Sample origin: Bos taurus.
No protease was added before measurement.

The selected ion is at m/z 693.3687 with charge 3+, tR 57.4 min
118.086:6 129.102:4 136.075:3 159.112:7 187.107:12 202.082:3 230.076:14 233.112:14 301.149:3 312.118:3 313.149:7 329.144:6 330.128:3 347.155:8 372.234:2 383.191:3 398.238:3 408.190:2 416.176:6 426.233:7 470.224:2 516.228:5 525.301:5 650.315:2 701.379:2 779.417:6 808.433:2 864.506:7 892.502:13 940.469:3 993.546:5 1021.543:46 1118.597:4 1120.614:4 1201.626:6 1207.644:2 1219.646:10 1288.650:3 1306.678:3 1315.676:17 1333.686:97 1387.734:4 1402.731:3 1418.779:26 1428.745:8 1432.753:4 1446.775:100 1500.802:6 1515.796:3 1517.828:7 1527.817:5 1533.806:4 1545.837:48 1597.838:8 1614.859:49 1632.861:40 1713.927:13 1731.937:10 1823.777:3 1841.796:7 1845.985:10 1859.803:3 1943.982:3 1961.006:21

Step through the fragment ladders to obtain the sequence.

The precursor ion at m/z 693.3687 carries charge 3+, so its neutral mass is 2077.084 Da.

The y series goes from the C-terminus, and its starting value is water plus a proton (19.018):
y1 118.086: +99.068 = V
y2 233.112: +115.026 = D
y3 347.155: +114.043 = N
Difference between MH+ and the last y ion: 1730.94 = a gap, not read here

b ladder (N-terminus first), start = proton (1.007):
b? 372.234: +371.227 = a gap, not read here
b? 779.417: +407.183 = a gap, not read here
b? 892.502: +113.085 = L/I
b? 1021.543: +129.041 = E
b? 1118.597: +97.054 = P
b? 1219.646: +101.049 = T
b? 1333.686: +114.040 = N
b? 1446.775: +113.089 = L/I
b? 1545.837: +99.062 = V
b? 1632.861: +87.024 = S
b? 1731.937: +99.076 = V
b? 1845.985: +114.048 = N
b? 1961.006: +115.021 = D
Taking water and the last b ion from MH+ leaves 99.07 = V

Partial sequence: [371.227 Da][407.183 Da]LEPTNLVSVNDV. L = Leu or Ile.

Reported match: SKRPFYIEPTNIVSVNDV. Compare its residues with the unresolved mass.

The gap of 371.227 is SKR, calculated 371.228.
The gap of 407.183 is PFY, calculated 407.185.
Peptide mass: 2077.084 Da (calculated).

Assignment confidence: 99%
Annotation: y1 at 118.086, y2 at 233.112, y3 at 347.155, b3 at 372.234, b6 at 779.417, b7 at 892.502, b8 at 1021.543, b9 at 1118.597, b10 at 1219.646, b11 at 1333.686, b12 at 1446.775, b13 at 1545.837, b14 at 1632.861, b15 at 1731.937, b16 at 1845.985, b17 at 1961.006, y3-H2O at 329.144, y3-NH3 at 330.128, y5-NH3 at 516.228, b10-H2O at 1201.626, b11-H2O at 1315.676, b13-H2O at 1527.817, b14-H2O at 1614.859, b15-H2O at 1713.927, b17-NH3 at 1943.982, a7 at 864.506, a8 at 993.546, a12 at 1418.779, internal VS-CO at 159.112, internal VS at 187.107, internal ND-CO at 202.082, internal ND at 230.076, internal SVN at 301.149, internal PTN at 313.149, internal PFY at 408.190, internal SVND at 416.176, internal PTNI at 426.233, internal PTNIV at 525.301, internal PFYIE at 650.315, Y immonium at 136.075